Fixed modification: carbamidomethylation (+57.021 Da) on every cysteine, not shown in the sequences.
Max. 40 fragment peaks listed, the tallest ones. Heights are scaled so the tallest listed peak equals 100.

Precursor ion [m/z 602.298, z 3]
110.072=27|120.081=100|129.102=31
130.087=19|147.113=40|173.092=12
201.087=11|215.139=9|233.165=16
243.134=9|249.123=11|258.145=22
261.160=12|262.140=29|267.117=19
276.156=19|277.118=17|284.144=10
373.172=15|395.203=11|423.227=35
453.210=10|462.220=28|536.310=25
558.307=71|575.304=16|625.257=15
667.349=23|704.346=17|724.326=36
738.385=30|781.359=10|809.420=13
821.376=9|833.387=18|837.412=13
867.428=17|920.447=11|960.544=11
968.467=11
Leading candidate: VGDLHSDITEAMLFEK [very high, 99%]
Modifications: none
Calculated mass: 1803.8713 Da
Intensity explained: 66%
Backbone bonds with an ion: 9 of 15
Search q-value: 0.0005
Measured neutral mass: 1803.872 Da
Cleavage: one end was not made by the enzyme
Peak assignments:
110.072=27 (Imm-H)|120.081=100 (Imm-F)|129.102=31 (a2)
130.087=19 (y1-17)|147.113=40 (y1)|173.092=12 (int. EA-28)
201.087=11 (int. EA)|215.139=9 (int. IT)|233.165=16 (int. LF-28)
243.134=9 (?)|249.123=11 (int. FE-28)|258.145=22 (y2-18)
261.160=12 (int. LF)|262.140=29 (?)|267.117=19 (?)
276.156=19 (y2)|277.118=17 (int. FE)|284.144=10 (?)
373.172=15 (?)|395.203=11 (?)|423.227=35 (y3)
453.210=10 (int. DLHS)|462.220=28 (?)|536.310=25 (y4)
558.307=71 (?)|575.304=16 (?)|625.257=15 (?)
667.349=23 (y5)|704.346=17 (?)|724.326=36 (b7)
738.385=30 (y6)|781.359=10 (?)|809.420=13 (a8)
821.376=9 (?)|833.387=18 (?)|837.412=13 (b8)
867.428=17 (y7)|920.447=11 (b9-18)|960.544=11 (?)
968.467=11 (y8)

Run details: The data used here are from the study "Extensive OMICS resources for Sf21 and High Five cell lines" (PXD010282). Species in the dataset: Spodoptera frugiperda and Trichoplusia ni. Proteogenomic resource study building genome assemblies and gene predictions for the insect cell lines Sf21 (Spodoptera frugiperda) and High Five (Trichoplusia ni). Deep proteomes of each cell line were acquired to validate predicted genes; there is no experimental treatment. Sample details: strain: Sf21; material: cells; extract: tryptic peptides, high pH reversed-phase prefractionated; method: MaxQuant Andromeda peak list, HCD FTMS. Digestion of the proteins employed trypsin. Where isotope peaks gave a fragment's charge, it was converted to its singly charged m/z.